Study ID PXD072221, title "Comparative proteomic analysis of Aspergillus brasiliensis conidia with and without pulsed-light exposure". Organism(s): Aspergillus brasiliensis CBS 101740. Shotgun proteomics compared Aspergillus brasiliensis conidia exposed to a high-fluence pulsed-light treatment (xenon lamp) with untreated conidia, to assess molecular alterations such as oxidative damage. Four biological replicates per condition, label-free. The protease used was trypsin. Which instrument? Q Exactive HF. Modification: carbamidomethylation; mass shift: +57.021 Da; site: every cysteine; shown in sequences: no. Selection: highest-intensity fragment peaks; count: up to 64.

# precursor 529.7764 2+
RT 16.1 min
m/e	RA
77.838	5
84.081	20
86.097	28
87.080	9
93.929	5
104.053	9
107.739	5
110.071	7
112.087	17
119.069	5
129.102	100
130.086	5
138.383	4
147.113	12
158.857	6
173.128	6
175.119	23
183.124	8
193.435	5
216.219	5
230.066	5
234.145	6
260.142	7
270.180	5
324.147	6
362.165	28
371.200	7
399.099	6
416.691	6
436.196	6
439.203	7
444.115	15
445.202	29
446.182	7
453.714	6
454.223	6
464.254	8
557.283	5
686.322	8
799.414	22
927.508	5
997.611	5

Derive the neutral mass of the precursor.
From (m/z − 1.00728) × 2 we get 1057.538 Da.

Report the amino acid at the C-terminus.
Lysine, i.e. K.

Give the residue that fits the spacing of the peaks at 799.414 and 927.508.
The gap is 128.094, which matches lysine (K), residue mass 128.095.

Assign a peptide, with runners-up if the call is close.
1. MKLEWHSK, probability 99%

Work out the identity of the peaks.
* 129.102 = y1-18
* 86.097 = immonium L/I
* 799.414 = y6
* 84.081 = immonium K-17
* 147.113 = y1
* 104.053 = immonium M
* 686.322 = y5
* 464.254 = y7^2+
* 371.200 = y3
* 260.142 = b2
* 110.071 = immonium H
* 234.145 = y2
* 557.283 = y4
* 927.508 = y7
* 130.086 = y1-17

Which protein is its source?
Pyruvate kinase (ASPBRDRAFT_29814, A0A1L9UMT3), residues 14 to 21.

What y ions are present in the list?
y1, y2, y3, y4, y5, y6 and y7.

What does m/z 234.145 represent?
The ion at m/z 234.145 is y2, corresponding to the last 2 residues (SK), charge 1+.

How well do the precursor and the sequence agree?
That is an error of +0.3 ppm, since the calculated m/z is 529.7762.